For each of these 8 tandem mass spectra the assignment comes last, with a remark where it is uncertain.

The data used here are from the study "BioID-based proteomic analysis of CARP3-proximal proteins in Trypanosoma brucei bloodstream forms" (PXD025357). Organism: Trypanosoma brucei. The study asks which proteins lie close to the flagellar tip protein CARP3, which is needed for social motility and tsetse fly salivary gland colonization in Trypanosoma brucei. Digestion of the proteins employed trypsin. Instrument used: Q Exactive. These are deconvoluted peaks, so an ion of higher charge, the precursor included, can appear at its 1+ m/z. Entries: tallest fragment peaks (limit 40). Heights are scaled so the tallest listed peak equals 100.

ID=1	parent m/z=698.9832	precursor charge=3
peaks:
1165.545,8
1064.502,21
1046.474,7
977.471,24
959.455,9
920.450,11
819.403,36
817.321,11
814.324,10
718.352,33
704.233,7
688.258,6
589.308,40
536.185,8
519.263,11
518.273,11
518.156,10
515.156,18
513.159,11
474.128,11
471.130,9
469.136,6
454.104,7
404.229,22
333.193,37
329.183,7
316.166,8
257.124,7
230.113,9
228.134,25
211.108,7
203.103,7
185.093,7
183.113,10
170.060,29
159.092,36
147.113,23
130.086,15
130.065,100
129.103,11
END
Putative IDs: {"DGEGQTSAAGAGDAGASDTEAKK picked at isotope +1": "tentative, 40%", "GDAGGVTDQETSGMERSD[+14.0157]LR": "doubtful, 5%"}
Measured neutral mass: 2093.928 Da (M+1 peak)
Peaks accounted for (top candidate): 129.103 (y1-H2O) | 130.086 (y1-NH3) | 147.113 (y1) | 817.321 (b9) | 977.471 (y10)

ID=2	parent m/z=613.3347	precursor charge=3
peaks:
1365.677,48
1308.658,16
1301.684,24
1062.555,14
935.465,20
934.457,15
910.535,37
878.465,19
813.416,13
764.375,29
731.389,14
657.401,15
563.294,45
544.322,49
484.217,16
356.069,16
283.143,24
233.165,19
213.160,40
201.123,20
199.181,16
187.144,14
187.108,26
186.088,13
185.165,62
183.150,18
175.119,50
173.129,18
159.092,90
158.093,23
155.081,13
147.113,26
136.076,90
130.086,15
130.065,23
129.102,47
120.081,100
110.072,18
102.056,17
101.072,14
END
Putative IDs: {"VIFLGPSAK[+57.0215]AM[+15.9949]FALGDK": "doubtful, 30%"}
Measured neutral mass: 1836.982 Da
Peaks accounted for: 120.081 (immonium F) | 129.102 (y1-H2O) | 130.086 (y1-NH3) | 147.113 (y1) | 185.165 (a2) | 213.160 (b2) | 813.416 (y15++) | 1301.684 (y13-CH4SO) | 1308.658 (y12) | 1365.677 (y13)

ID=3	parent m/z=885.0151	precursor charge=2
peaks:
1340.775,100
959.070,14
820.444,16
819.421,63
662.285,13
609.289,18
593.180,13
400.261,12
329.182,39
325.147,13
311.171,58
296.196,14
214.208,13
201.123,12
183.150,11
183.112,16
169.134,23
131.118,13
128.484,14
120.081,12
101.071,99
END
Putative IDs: {"LSQVPVVLLPIGFEEK picked at isotope +1": "fairly confident, 90%"}
PTMs: none | Measured neutral mass: 1768.016 Da (M+1 peak) | Order taken from the database: L1-S2, P5-L9, P10-I11, G12-K16
Peaks accounted for: 101.071 (immonium Q) | 120.081 (immonium F) | 183.112 (b2-H2O) | 201.123 (b2) | 296.196 (int. VPV) | 311.171 (b3-H2O) | 329.182 (b3) | 609.289 (y5) | 819.421 (y7) | 1340.775 (y12)

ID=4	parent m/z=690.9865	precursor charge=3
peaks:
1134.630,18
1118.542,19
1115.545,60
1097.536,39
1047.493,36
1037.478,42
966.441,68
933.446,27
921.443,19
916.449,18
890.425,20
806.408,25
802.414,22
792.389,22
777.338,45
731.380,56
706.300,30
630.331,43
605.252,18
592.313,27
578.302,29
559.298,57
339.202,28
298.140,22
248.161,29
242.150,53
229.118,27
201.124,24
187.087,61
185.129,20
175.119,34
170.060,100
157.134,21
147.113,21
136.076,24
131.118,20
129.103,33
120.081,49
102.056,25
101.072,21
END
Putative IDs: unknown
Measured neutral mass: 2069.938 Da

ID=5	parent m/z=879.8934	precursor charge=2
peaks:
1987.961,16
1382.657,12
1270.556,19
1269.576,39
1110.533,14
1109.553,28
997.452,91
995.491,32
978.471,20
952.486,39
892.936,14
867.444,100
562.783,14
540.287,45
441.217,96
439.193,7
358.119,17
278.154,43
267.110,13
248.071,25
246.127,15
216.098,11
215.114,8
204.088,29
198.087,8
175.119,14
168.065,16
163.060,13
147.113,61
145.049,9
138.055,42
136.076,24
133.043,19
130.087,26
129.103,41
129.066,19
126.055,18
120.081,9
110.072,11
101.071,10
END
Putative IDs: {"GASC[+57.0215]LC[+57.0215]NQGGNVVYMK picked at isotope +1": "confident, 99%"}
PTMs: carbamidomethylation on C4 and carbamidomethylation on C6 | Measured neutral mass: 1757.772 Da (M+1 peak) | Order taken from the database: G1-A2, G9-V12
Peaks accounted for: 101.071 (a2) | 129.066 (b2) | 129.103 (y1-H2O) | 130.087 (y1-NH3) | 133.043 (immonium C(cam)) | 136.076 (immonium Y) | 147.113 (y1) | 198.087 (b3-H2O) | 216.098 (b3) | 248.071 (int. SC[+57.0215]) | 278.154 (y2) | 358.119 (b4-H2O) | 441.217 (y3) | 540.287 (y4) | 867.444 (y8) | 978.471 (y9-NH3) | 995.491 (y9) | 1109.553 (y10) | 1269.576 (y11) | 1382.657 (y12)

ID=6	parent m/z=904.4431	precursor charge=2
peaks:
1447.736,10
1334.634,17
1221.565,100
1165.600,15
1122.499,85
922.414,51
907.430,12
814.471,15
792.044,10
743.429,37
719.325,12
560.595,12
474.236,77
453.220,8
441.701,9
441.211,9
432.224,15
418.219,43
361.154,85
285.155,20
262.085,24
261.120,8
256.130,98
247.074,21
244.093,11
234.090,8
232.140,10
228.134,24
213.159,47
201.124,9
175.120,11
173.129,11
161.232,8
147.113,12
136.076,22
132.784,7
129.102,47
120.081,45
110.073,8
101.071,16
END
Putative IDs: {"SC[+71.0371]VIIVAEGFGQDWGR": "leaning, 75%"}
Measured neutral mass: 1806.872 Da
Peaks accounted for: 101.071 (immonium Q) | 120.081 (immonium F) | 175.120 (y1) | 213.159 (int. VI) | 232.140 (y2) | 234.090 (a2) | 244.093 (int. QD) | 262.085 (b2) | 361.154 (b3) | 418.219 (y3) | 474.236 (b4) | 922.414 (y8) | 1122.499 (y10) | 1221.565 (y11) | 1334.634 (y12) | 1447.736 (y13)

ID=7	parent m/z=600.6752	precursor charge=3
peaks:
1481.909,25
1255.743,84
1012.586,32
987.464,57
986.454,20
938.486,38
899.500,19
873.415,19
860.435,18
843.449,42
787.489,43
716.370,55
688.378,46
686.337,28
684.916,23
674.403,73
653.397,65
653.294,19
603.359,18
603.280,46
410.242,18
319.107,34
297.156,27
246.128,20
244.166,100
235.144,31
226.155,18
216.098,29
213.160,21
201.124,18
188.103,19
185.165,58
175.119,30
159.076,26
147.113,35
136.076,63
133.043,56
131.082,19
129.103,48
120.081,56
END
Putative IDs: {"TGC[+57.0215]LLPSK[+14.0157]YIPQALPK": "doubtful, 35%"}
Measured neutral mass: 1799.004 Da
Peaks accounted for: 129.103 (y1-H2O) | 131.082 (a2) | 133.043 (immonium C(cam)) | 136.076 (immonium Y) | 147.113 (y1) | 159.076 (b2) | 226.155 (y2-H2O) | 244.166 (y2) | 297.156 (int. PQA) | 319.107 (b3) | 410.242 (int. IPQA) | 653.397 (y6) | 684.916 (y12++) | 1255.743 (y11) | 1481.909 (y13)

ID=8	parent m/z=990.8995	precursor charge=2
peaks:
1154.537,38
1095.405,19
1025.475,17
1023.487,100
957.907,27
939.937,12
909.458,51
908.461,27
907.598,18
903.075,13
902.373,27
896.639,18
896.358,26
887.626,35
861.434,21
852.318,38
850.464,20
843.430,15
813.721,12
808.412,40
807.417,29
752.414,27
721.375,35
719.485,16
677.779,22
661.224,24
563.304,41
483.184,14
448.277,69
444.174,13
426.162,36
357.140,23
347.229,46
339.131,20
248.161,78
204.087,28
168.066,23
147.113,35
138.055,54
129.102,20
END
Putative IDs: {"ESGTSGC[+57.0215]M[+15.9949]MDTSGTNTVTK picked at isotope +1": "tentative, 40%", "ESGTSGC[+57.0215]M[+15.9949]MDTSGTN[+0.9840]TVTK": "doubtful, 25%", "ESGTSGC[+57.0215]MM[+15.9949]DTSGTN[+0.9840]TVTK": "doubtful, 25%"}
Measured neutral mass: 1979.784 Da (M+1 peak)
Peaks accounted for (top candidate): 129.102 (y1-H2O) | 147.113 (y1) | 248.161 (y2) | 347.229 (y3) | 357.140 (b4-H2O) | 444.174 (b5-H2O) | 448.277 (y4) | 661.224 (b7-H2O) | 807.417 (y8) | 908.461 (y9) | 909.458 (y9 isotope) | 1023.487 (y10) | 1154.537 (y11)